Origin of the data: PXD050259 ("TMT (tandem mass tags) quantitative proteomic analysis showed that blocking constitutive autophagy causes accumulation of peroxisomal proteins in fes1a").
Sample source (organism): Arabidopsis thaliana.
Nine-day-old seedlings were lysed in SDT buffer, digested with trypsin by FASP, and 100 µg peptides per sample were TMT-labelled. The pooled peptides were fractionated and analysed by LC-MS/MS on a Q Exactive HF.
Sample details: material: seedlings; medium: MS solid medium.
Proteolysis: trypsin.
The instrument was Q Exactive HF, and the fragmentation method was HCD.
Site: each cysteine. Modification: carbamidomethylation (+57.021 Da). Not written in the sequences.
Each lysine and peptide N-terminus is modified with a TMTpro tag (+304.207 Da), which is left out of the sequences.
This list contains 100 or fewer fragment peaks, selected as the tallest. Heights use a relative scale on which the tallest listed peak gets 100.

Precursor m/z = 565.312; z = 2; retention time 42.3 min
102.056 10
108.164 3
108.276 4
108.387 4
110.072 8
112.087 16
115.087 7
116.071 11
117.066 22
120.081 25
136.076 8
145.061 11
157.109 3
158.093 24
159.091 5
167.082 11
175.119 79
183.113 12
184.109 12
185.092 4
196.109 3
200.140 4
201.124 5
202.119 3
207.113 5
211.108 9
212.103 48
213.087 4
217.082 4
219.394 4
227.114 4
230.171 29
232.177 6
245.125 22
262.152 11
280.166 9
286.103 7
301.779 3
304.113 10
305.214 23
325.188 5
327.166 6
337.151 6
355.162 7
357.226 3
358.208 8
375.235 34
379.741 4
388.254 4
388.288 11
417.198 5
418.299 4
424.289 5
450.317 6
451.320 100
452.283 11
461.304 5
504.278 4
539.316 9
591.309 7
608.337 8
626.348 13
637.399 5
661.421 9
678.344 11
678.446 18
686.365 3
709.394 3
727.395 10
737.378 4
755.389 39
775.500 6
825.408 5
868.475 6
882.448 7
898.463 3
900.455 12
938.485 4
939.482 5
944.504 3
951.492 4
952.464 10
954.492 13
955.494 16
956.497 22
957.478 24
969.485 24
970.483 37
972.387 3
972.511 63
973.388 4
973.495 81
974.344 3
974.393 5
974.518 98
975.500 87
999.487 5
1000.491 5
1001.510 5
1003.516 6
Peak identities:
imm(E) 102.06
imm(R-NH3) 112.09
imm(F) 120.08
y1-H2O 157.11
y1-NH3 158.09
y1 175.12
y2-NH3 245.13
y2 262.15
int. SSE-H2O 286.10
int. SSE 304.11
intact tag 305.21
y3-H2O 357.23
y3-NH3 358.21
y3 375.24
int. SSEL 417.20
a1 424.29
b1 452.28
y4 504.28
b2 539.32
y5 591.31
b3-H2O 608.34
b3 626.35
y6 678.34
a4 727.40
b4-H2O 737.38
b4 755.39
b5 868.48
Sequences that fit:
- FSSELSR | 99%
Modifications: only the fixed ones; Cleavages seen: 6 of 6; Measured neutral mass: 1128.609 Da; Order not shown by the fragments: none